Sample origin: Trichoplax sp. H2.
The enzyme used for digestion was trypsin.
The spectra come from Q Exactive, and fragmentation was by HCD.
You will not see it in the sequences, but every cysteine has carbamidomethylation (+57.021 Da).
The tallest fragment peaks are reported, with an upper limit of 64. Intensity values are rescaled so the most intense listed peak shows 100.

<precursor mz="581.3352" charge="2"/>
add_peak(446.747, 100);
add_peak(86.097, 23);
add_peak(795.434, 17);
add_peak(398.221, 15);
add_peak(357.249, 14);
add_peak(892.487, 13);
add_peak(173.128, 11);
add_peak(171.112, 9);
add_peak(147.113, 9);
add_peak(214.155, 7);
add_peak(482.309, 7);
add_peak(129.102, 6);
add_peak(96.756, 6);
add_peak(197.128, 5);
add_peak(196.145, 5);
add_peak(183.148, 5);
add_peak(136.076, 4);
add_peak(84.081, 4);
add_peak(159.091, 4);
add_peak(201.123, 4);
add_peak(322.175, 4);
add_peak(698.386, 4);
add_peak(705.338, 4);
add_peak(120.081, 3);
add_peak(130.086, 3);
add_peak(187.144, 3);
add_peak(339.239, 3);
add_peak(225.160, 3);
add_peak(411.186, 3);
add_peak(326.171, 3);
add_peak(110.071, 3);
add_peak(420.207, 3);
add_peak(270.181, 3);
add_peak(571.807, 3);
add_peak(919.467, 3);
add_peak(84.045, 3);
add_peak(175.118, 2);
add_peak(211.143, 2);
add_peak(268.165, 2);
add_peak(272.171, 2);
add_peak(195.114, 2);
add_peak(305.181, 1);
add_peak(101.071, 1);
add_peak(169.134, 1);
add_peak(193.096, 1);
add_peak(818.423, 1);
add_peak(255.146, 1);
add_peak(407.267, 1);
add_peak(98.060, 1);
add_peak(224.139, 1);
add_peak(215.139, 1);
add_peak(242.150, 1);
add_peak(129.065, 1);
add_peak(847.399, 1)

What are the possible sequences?
IGVPPSEPLPR 99%

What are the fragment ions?
E-H2O immonium (84.05) | L/I immonium (86.10) | internal VP-CO (169.13) | b2 (171.11) | y1 (175.12) | internal PL-CO (183.15) | internal PP (195.11) | internal VP (197.13) | internal PL (211.14) | y2-NH3 (255.15) | b3 (270.18) | y2 (272.17) | y7++ (398.22) | internal PPSE (411.19) | y8++ (446.75) | y4 (482.31) | y6 (698.39) | y7 (795.43) | y8 (892.49)
Likely also present: QITLDGIDGTK, charge 2, m/z 580.81; its peaks: y1 (147.11) | b2 (242.15) | y3 (305.18) | y4 (420.21) | y7 (705.34) | y8 (818.42) | y9 (919.47)